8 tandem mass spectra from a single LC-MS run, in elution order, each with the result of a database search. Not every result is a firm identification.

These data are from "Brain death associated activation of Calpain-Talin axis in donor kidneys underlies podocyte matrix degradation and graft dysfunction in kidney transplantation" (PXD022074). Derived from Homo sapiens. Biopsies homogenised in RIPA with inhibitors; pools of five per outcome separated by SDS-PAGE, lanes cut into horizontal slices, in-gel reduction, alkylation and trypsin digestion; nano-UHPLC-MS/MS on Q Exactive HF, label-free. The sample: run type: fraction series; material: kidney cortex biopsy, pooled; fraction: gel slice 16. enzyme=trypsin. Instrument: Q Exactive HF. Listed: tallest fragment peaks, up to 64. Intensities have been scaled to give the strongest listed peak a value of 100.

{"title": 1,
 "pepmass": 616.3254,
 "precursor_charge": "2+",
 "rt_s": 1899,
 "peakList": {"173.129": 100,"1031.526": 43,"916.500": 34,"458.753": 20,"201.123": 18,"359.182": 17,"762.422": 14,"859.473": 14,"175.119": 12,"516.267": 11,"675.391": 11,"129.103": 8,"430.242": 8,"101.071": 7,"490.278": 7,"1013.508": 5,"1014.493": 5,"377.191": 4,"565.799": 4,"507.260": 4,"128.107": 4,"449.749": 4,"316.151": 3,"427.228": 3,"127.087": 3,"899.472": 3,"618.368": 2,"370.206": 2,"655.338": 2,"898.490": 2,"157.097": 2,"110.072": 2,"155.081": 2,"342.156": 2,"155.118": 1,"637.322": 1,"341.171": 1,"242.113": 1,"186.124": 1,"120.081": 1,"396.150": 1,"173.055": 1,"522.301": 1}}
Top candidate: TVDGPSGKLW(+15.99)R, probable
Fragment annotation: internal-GP-CO at 127.087 | internal-GP at 155.081 | internal-DG at 173.055 | a2 at 173.129 | y1 at 175.119 | internal-GK at 186.124 | b2 at 201.123 | internal-GPS at 242.113 | b3 at 316.151 | y2-H2O at 359.182 | internal-PSGK at 370.206 | y2 at 377.191 | y7 2+ at 430.242 | y8-H2O 2+ at 449.749 | y8 2+ at 458.753 | y3 at 490.278 | y9-H2O 2+ at 507.260 | y9 2+ at 516.267 | y10 2+ at 565.799 | y4 at 618.368 | y5 at 675.391 | y6 at 762.422 | y7 at 859.473 | y8-H2O at 898.490 | y8-NH3 at 899.472 | y8 at 916.500 | y9-H2O at 1013.508 | y9-NH3 at 1014.493 | y9 at 1031.526

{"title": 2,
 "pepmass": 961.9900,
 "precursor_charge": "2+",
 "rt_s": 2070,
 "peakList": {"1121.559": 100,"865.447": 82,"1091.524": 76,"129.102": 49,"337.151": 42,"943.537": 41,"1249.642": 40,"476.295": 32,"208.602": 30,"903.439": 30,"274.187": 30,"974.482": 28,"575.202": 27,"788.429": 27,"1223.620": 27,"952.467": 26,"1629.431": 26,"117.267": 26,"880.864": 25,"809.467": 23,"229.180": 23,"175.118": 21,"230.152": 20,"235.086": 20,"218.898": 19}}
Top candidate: TKENAEKFADTVQGEVR isolated at M+1, probable
Fragment annotation: y1 at 175.118 | b2 at 230.152 | y2 at 274.187 | y7 at 788.429 | y8 at 903.439 | p-H2O 2+ at 952.467 | y9 at 974.482 | y10 at 1121.559 | y11 at 1249.642

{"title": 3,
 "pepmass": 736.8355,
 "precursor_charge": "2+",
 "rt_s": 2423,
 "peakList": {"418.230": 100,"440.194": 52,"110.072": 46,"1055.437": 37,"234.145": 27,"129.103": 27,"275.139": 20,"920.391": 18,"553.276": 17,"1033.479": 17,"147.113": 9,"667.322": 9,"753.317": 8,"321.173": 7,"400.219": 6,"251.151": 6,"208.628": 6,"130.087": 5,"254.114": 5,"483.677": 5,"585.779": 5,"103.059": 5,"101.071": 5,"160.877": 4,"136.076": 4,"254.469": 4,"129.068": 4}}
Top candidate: (+26.02)-EFHLNESGDPSSK, probable
Fragment annotation: imm H at 110.072 | y1-H2O at 129.103 | y1-NH3 at 130.087 | y1 at 147.113 | y2 at 234.145 | internal-HL at 251.151 | a2 at 275.139 | y3 at 321.173 | y4-H2O at 400.219 | y4 at 418.230 | b3 at 440.194 | b4 at 553.276 | y11 2+ at 585.779 | b5 at 667.322 | y9 at 920.391 | y10 at 1033.479 | b9 at 1055.437

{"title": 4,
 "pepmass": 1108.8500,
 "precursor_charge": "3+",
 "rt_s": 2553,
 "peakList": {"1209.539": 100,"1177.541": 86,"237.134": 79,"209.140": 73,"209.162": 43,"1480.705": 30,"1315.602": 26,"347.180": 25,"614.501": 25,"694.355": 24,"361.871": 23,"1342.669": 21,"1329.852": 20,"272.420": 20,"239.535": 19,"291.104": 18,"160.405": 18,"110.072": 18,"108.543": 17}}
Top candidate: HVQSLEPDP(+15.99)GTPGSERTEALYYTDDTAMAR isolated at M+1, outside chance; or HVQSLEPDPGTPGSERTEALYYTDDTAM(+15.99)AR isolated at M+1, outside chance; or HVQSLEPDPGTP(+15.99)GSERTEALYYTDDTAMAR isolated at M+1, outside chance
The site of the modification is ambiguous.
Fragment annotation (best match): imm H at 110.072 | a2 at 209.140 | b2 at 237.134 | b3-H2O at 347.180 | b6 at 694.355 | b11 at 1177.541 | y22 2+ at 1209.539 | y24 2+ at 1315.602

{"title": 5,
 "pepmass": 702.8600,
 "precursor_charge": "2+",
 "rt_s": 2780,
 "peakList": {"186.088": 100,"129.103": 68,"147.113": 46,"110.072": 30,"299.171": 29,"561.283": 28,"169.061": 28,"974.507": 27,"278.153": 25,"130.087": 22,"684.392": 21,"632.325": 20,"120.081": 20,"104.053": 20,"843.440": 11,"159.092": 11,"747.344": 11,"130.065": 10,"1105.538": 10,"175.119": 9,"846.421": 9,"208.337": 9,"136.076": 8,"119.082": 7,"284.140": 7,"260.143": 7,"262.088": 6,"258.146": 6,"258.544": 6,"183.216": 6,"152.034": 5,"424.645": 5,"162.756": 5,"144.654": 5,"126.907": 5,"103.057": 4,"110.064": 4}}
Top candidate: GQIMKVDAPWMK isolated at M+1, secure
Fragment annotation: imm M at 104.053 | y1-H2O at 129.103 | y1-NH3 at 130.087 | y1 at 147.113 | imm W at 159.092 | b2-NH3 at 169.061 | b2 at 186.088 | y2-H2O at 260.143 | y2 at 278.153 | internal-PW at 284.140 | b3 at 299.171 | y4 at 561.283 | y5 at 632.325 | y6 at 747.344 | b8 at 843.440 | y7 at 846.421 | y8 at 974.507 | y9 at 1105.538

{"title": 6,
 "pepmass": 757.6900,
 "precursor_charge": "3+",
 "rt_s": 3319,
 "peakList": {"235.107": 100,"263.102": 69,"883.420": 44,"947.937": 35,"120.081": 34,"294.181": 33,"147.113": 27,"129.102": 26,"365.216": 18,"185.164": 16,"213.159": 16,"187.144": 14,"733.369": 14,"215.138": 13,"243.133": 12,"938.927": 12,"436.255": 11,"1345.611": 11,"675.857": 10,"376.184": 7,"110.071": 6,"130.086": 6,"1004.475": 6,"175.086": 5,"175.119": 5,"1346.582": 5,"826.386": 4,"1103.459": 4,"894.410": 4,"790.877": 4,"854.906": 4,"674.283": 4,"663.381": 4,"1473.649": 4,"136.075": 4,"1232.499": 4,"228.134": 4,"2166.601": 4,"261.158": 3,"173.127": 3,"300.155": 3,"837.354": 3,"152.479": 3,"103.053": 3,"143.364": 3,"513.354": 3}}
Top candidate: DFIEGGADDSITRDDNIAAFK isolated at M+1, secure
Fragment annotation: imm F at 120.081 | y1-H2O at 129.102 | y1-NH3 at 130.086 | y1 at 147.113 | internal-IT-CO at 187.144 | internal-IT at 215.138 | internal-NI at 228.134 | a2 at 235.107 | internal-IE at 243.133 | internal-FI at 261.158 | b2 at 263.102 | y2 at 294.181 | internal-IEG at 300.155 | y3 at 365.216 | b3 at 376.184 | y4 at 436.255 | y6 at 663.381 | y12 2+ at 675.857 | y13 2+ at 733.369 | y14 2+ at 790.877 | y15 2+ at 826.386 | y16 2+ at 854.906 | y17 2+ at 883.420 | y18-H2O 2+ at 938.927 | y18 2+ at 947.937 | y19 2+ at 1004.475

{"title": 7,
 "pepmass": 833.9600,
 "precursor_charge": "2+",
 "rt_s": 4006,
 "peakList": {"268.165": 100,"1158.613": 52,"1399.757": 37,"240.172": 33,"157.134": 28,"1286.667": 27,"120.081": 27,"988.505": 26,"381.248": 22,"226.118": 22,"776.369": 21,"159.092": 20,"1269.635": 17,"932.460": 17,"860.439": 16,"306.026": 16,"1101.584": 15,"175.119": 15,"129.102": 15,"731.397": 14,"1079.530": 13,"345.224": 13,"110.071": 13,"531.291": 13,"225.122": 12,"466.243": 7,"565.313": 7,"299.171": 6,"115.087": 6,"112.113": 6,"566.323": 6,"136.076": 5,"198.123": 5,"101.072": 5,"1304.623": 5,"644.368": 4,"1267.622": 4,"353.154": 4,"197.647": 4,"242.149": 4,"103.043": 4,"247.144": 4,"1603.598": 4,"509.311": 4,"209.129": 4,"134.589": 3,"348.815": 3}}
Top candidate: (+26.02)-LQIQGLQESLGEGIR, favoured
Fragment annotation: imm Q at 101.072 | a1 at 112.113 | y1 at 175.119 | a2 at 240.172 | internal-QI at 242.149 | b2 at 268.165 | internal-IQG at 299.171 | y3 at 345.224 | b3 at 381.248 | b4 at 509.311 | y5 at 531.291 | b5 at 566.323 | y6 at 644.368 | y7 at 731.397 | y8 at 860.439 | y9 at 988.505 | y10 at 1101.584 | y11 at 1158.613 | y12-NH3 at 1269.635 | y12 at 1286.667 | y13 at 1399.757

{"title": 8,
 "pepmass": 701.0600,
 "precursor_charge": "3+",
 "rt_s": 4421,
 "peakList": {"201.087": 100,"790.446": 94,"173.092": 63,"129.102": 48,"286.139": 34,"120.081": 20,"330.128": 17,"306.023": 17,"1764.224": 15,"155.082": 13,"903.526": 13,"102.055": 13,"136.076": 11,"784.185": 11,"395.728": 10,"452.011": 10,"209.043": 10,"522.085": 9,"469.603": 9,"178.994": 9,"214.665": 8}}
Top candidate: AEELLDGILDKIPTFQGLK isolated at M+1, uncertain
Fragment annotation: imm E at 102.055 | imm F at 120.081 | y1-H2O at 129.102 | a2 at 173.092 | b2 at 201.087 | internal-LDG at 286.139 | b3 at 330.128 | y7 2+ at 395.728 | y7 at 790.446 | y8 at 903.526